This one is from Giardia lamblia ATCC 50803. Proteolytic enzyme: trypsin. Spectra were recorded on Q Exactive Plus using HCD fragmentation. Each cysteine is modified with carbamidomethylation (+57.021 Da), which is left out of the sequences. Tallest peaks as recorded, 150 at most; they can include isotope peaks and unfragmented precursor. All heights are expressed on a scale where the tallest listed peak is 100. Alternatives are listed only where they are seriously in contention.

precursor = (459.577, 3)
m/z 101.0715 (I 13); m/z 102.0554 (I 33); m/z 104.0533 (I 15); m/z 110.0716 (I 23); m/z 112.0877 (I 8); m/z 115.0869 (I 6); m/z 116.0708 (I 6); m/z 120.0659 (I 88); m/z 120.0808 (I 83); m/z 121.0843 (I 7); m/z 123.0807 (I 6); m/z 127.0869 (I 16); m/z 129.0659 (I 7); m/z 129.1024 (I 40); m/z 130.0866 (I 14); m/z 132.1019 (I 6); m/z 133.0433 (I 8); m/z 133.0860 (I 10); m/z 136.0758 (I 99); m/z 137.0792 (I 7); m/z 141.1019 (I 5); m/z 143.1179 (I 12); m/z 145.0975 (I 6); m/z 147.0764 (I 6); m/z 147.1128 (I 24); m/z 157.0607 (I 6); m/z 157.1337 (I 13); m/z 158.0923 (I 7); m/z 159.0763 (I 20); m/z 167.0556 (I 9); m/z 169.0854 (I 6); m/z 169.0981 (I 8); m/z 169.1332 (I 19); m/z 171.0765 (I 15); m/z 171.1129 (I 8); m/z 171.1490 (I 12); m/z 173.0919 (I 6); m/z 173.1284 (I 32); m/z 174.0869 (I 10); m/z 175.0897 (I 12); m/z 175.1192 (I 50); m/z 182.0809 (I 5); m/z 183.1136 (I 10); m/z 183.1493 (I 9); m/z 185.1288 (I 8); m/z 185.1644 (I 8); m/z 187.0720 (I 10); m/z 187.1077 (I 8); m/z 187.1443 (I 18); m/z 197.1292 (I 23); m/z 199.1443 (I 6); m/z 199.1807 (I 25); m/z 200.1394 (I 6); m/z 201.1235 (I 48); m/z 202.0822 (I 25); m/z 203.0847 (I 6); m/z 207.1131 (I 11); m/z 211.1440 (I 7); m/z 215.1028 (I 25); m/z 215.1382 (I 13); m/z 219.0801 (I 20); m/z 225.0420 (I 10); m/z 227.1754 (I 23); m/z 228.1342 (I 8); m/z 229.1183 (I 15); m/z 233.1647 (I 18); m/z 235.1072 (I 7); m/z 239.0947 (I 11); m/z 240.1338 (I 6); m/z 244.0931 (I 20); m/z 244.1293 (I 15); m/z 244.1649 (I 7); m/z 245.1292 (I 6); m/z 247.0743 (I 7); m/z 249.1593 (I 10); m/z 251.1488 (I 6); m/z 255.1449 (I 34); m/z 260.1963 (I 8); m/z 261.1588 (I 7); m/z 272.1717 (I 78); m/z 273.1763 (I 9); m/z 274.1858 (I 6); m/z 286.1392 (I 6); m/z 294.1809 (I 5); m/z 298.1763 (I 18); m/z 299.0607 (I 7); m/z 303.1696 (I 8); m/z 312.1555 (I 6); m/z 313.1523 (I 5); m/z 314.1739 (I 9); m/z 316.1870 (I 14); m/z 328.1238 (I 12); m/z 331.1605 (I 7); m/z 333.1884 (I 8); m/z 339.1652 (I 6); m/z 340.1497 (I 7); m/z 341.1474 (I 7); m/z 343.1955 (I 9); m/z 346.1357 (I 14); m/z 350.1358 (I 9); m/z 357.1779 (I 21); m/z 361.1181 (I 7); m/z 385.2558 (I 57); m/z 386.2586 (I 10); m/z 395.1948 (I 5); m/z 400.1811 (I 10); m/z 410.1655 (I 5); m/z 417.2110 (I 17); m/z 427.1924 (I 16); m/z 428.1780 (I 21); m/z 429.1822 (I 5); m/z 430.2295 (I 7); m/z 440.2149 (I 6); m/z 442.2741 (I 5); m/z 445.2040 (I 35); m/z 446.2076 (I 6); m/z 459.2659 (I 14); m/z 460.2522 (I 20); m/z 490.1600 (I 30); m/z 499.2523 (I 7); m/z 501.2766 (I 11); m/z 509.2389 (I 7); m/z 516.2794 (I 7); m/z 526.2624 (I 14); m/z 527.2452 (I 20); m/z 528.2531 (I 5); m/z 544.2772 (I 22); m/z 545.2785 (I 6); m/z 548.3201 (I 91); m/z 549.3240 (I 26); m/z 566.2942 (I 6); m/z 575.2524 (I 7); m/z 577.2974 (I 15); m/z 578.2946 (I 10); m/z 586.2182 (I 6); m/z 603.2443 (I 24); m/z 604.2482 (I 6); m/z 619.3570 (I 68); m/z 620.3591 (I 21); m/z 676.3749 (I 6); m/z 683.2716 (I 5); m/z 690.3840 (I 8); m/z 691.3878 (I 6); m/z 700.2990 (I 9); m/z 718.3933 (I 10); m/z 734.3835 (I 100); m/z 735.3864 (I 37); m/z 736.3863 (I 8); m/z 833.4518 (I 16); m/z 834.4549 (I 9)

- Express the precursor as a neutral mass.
  It is 1375.709 Da, since (m/z − 1.00728) × 3 gives that value.

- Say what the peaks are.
  112.0877 [R-NH3 immonium], 136.0758 [Y immonium], 137.0792 [Y immonium 13C], 158.0923 [y1-NH3], 174.0869 [a2], 175.1192 [y1], 202.0822 [b2], 203.0847 [b2 13C], 244.1293 [SGV internal], 255.1449 [y2-NH3], 272.1717 [y2], 273.1763 [y2 13C], 286.1392 [VDA internal], 314.1739 [VVD internal], 328.1238 [b4-H2O], 331.1605 [SSGV internal], 343.1955 [SGVV internal], 346.1357 [b4], 350.1358 [DAY internal], 385.2558 [y3], 386.2586 [y3 13C], 417.2110 [a5], 427.1924 [b5-H2O], 428.1780 [b5-NH3], 429.1822 [b5-NH3 13C], 445.2040 [b5], 446.2076 [b5 13C], 516.2794 [a6], 526.2624 [b6-H2O], 527.2452 [b6-NH3], 528.2531 [b6-NH3 13C], 544.2772 [b6], 545.2785 [b6 13C], 548.3201 [y4], 549.3240 [y4 13C], 619.3570 [y5], 620.3591 [y5 13C], 734.3835 [y6], 735.3864 [y6 13C], 736.3863 [y6 13C2], 833.4518 [y7], 834.4549 [y7 13C]

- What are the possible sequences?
  NSSGVVVDAYIPR (confidence 0.99)

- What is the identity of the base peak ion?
  The peak at m/z 734.3835 is the ion y6, which here means the last 6 residues (DAYIPR), charge 1+.

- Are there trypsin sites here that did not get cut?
  No missed cleavages.

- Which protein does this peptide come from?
  40S ribosomal protein S21 (GL50803_007082, A8B484, Giardia intestinalis), residues 10 to 22.

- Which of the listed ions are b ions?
  b2, b4, b5 and b6.